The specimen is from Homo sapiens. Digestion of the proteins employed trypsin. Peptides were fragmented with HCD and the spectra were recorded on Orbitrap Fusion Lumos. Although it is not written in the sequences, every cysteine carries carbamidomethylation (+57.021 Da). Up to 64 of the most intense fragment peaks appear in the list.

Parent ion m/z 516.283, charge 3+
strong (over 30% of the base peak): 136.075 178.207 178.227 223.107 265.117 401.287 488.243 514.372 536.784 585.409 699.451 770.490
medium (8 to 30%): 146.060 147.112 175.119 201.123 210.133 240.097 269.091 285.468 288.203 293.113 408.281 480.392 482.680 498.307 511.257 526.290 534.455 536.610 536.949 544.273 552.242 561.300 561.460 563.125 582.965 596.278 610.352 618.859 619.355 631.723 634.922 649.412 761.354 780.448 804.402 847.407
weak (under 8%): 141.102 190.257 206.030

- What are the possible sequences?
  YEQNK(+114.04)ANALLIR 99%

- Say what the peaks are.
  136.075 (imm(Y)) | 175.119 (y1+) | 265.117 (a2+) | 288.203 (y2+) | 293.113 (b2+) | 401.287 (y3+) | 498.307 (y8-NH3++) | 514.372 (y4+) | 585.409 (y5+) | 619.355 (y10-NH3++) | 699.451 (y6+) | 770.490 (y7+)

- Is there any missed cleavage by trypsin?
  No missed sites.